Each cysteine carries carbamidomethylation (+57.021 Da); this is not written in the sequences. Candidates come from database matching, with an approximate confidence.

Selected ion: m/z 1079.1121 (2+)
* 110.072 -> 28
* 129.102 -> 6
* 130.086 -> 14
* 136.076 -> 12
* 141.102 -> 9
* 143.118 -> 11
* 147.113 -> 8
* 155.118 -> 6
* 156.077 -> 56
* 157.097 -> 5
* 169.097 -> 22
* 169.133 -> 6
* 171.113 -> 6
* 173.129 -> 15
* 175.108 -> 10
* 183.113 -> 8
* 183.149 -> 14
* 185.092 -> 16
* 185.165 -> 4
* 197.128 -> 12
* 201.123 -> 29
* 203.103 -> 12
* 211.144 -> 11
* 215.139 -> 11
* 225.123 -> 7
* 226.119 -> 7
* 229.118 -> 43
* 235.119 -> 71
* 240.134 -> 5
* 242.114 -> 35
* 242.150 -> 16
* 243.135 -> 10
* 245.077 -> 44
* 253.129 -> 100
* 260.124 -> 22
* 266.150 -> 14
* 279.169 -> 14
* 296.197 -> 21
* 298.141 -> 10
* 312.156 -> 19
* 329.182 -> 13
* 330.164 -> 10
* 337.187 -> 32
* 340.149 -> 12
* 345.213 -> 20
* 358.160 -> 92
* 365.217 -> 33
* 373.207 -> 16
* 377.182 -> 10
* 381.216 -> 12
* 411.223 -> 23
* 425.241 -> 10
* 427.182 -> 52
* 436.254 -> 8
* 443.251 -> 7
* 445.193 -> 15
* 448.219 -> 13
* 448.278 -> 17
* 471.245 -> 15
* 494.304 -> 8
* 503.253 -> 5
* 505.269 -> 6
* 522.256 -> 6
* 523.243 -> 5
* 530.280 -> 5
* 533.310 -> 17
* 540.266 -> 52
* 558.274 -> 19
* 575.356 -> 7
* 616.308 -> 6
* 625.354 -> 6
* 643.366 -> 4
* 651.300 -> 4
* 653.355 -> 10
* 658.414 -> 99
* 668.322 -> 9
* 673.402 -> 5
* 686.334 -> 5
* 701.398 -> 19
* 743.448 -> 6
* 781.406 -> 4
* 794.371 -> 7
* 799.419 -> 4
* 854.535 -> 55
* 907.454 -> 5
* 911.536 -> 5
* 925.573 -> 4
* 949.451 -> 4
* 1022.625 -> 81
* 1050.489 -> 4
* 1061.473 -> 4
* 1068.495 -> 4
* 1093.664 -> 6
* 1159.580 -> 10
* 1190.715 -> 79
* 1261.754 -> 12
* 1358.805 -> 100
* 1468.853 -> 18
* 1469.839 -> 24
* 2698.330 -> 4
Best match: LDELSIQPAPAPAPVPISTIK (secure)
Modified residues: none
Formula: C99H165N23O30
Calculated mass: 2156.2093 Da
Precursor error: +0.2 ppm
Matched intensity: 59%
Bonds covered: 14 of 20
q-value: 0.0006
From protein: Condensin complex subunit 3 isoform X1 (LOC118274883, A0A9R0DT66)
Residues: 537-557
Residues whose order the peaks leave open: L1-D2, I6-Q7, P14-V15, P16-I17, S18-I20
Assigned peaks: {"y1-18": 129.102, "y1-17": 130.086, "int PA-28": 141.102, "y1": 147.113, "int PA": 169.097, "int PV-28": 169.133, "int PI-28": 183.149, "int PV": 197.128, "a2": 201.123, "int PI": 211.144, "int TI": 215.139, "int EL-18": 225.123, "int QP": 226.119, "b2": 229.118, "int APA": 240.134, "int IQ": 242.150, "int EL": 243.135, "int DE": 245.077, "int PAP": 266.150, "int SIQ": 329.182, "a3": 330.164, "int PAPA": 337.187, "b3-18": 340.149, "b3": 358.160, "int PAPV": 365.217, "a4": 443.251, "int DELS": 445.193, "y4": 448.278, "b4": 471.245, "a5": 530.280, "int PAPAPV": 533.310, "b5-18": 540.266, "b5": 558.274, "int PAPVPI": 575.356, "b6-18": 653.355, "y6": 658.414, "b7-18": 781.406, "b7": 799.419, "y8": 854.535, "y9": 925.573, "y10": 1022.625, "y11": 1093.664, "y12": 1190.715, "y13": 1261.754, "y14": 1358.805, "y15-18": 1468.853, "y15-17": 1469.839}

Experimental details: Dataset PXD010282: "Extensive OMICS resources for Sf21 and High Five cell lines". Species in the dataset: Spodoptera frugiperda and Trichoplusia ni. Sample conditions: strain: Sf21; material: cells; extract: tryptic peptides, high pH reversed-phase prefractionated; method: MaxQuant Andromeda peak list, HCD FTMS. Protein cleavage by trypsin. Fragments with a clear isotope pattern were recalculated as singly charged ions.